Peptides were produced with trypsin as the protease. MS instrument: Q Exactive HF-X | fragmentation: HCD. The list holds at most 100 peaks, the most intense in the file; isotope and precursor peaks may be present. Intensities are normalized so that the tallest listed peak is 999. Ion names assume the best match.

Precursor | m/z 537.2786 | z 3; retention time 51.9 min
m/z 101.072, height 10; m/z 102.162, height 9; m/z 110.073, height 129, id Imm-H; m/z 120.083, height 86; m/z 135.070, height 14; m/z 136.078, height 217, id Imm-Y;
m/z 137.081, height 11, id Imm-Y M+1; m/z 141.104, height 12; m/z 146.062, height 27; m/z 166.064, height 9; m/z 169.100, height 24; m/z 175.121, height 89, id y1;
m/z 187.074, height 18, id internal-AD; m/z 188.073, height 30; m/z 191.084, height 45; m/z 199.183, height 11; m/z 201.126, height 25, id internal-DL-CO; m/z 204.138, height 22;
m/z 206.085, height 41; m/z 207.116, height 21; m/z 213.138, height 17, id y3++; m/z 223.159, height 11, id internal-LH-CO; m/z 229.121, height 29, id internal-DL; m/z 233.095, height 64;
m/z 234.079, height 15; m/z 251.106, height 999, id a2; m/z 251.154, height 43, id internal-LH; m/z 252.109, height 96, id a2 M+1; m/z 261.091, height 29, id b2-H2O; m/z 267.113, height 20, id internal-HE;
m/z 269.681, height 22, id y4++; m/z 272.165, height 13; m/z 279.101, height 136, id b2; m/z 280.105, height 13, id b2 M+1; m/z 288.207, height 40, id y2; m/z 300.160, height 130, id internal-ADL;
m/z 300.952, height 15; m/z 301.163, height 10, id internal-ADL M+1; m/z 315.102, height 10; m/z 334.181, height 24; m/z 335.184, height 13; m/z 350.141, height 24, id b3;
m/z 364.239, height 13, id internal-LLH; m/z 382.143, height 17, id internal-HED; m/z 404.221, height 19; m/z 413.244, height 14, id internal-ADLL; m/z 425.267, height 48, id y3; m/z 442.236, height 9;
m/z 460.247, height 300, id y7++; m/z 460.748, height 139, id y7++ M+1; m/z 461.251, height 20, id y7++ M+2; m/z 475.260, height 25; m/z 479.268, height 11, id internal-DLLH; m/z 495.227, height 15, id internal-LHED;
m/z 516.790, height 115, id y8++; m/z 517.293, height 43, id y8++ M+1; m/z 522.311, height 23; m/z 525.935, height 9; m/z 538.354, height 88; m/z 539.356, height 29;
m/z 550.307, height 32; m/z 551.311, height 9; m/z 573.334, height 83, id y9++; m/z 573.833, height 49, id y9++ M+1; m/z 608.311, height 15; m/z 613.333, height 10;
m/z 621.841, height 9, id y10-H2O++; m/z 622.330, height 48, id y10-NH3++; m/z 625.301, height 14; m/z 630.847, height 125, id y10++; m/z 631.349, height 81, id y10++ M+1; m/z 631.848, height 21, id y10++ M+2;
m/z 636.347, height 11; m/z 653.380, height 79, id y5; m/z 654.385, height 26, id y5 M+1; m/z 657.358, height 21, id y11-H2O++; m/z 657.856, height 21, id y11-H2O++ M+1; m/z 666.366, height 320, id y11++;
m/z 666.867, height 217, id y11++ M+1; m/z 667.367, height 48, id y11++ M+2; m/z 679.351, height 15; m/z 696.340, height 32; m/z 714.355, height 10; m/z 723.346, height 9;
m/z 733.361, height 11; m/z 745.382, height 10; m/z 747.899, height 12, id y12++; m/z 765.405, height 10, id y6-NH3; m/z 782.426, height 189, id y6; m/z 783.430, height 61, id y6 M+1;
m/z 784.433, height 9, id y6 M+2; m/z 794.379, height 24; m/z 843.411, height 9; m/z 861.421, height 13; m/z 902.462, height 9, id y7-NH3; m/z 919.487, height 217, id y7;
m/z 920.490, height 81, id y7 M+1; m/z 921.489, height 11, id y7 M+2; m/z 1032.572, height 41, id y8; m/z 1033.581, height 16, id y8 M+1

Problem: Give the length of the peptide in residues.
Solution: The peptide has 13 residues.

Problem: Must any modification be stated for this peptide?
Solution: Modifications to report: none.

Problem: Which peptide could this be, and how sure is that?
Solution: DYADLLHEDLHIR
Confidence: 99%
Looks chimeric with: EDLREAFQFAAEGK, 3+, precursor 537.61. Ions: y2 204.14, y4 404.22, y5 475.26, b6 714.36, b7 861.42